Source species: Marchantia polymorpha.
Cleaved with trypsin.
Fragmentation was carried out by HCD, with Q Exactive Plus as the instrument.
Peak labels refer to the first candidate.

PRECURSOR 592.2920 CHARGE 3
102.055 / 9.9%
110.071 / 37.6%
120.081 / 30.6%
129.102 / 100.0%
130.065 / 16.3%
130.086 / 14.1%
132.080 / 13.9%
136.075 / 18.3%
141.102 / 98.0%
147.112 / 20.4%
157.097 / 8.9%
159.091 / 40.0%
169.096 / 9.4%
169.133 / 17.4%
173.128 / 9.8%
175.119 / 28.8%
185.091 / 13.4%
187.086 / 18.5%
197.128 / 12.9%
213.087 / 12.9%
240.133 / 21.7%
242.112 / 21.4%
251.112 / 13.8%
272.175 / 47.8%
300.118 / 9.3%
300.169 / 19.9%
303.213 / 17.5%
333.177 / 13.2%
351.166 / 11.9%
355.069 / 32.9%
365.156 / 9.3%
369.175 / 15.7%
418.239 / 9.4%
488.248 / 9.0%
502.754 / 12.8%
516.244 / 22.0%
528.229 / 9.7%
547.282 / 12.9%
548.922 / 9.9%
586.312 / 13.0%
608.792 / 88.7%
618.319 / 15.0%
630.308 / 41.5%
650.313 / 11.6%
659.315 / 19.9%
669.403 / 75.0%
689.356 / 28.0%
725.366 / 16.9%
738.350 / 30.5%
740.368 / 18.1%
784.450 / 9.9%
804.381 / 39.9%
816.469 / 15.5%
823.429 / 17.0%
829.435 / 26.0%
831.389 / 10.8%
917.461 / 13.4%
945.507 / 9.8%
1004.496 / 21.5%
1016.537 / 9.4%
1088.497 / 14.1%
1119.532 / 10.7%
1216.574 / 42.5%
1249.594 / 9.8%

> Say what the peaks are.
- y1 +K, 147.11
- y2 +R, 303.21
- y3 +D, 418.24
- y4 +E, 547.28
- y5 +A, 618.32
- y6 +A, 689.36
- y7 +D, 804.38
- y8 +I, 917.46
- y9 +S, 1004.50
- y9++, 502.75
- y10 +D, 1119.53
- y11 +P, 1216.57
- y11++, 608.79
- y12++ +T, 659.32
- y14++ +GT, 738.35
- y15++ +W, 831.39
- b2 +IW, 300.17
- y1-H2O, 129.10
- y1-NH3, 130.09
- y12-H2O++, 650.31
- a2, 272.18
- internal-PDS, 300.12
- internal-PDSID, 528.23
- Imm-E, 102.06
- Imm-W, 159.09

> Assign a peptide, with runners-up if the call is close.
IWGTTPDSIDAAEDRK, very high

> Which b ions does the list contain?
b2.

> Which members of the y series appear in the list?
y1, y2, y3, y4, y5, y6, y7, y8, y9, y10, y11, y12, y14 and y15.

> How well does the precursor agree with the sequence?
+0.5 ppm, based on a calculated m/z of 592.2917.

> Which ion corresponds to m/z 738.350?
That peak, m/z 738.350, is y14++: the last 14 residues (GTTPDSIDAAEDRK), charge 2+.